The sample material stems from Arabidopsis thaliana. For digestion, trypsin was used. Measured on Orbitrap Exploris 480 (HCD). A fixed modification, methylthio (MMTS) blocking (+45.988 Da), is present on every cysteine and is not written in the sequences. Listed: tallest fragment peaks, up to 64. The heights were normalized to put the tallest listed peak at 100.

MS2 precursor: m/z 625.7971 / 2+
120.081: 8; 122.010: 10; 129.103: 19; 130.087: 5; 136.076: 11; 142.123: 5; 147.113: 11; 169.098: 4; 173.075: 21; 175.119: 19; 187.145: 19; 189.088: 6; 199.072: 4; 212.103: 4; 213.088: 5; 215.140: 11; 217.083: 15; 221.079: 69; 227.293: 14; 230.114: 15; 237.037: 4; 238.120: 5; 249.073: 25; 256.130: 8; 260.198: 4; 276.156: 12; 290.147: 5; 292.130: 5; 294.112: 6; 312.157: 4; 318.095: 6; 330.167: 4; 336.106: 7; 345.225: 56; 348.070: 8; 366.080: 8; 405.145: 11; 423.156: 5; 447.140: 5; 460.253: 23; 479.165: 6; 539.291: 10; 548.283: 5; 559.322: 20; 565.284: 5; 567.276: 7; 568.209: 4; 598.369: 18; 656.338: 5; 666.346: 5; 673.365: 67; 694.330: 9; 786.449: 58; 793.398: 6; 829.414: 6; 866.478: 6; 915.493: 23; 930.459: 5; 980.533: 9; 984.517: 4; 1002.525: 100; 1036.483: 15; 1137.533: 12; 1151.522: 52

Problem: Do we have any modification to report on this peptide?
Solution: No modifications to list.

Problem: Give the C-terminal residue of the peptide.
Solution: R = arginine.

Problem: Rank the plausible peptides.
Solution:
1. VCSELNVDGLR - 0.99

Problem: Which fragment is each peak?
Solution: 175.119 -> y1 | 345.225 -> y3 | 460.253 -> y4 | 559.322 -> y5 | 673.365 -> y6 | 786.449 -> y7 | 915.493 -> y8 | 1002.525 -> y9 | 1151.522 -> y10 | 249.073 -> b2 | 336.106 -> b3 | 656.338 -> y6-NH3 | 984.517 -> y9-H2O | 318.095 -> b3-H2O | 447.140 -> b4-H2O | 221.079 -> a2 | 189.088 -> int SE-CO | 199.072 -> int SE-H2O | 217.083 -> int SE | 237.037 -> int CS | 312.157 -> int SEL-H2O | 330.167 -> int SEL | 348.070 -> int CSE-H2O | 366.080 -> int CSE | 479.165 -> int CSEL

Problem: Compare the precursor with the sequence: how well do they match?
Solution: The expected m/z is 625.7970, making the error +0.1 ppm.

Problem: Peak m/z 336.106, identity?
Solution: The peak at m/z 336.106 is b3: the first 3 residues (VCS), charge 1+.

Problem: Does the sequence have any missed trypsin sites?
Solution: Missed cleavages: none.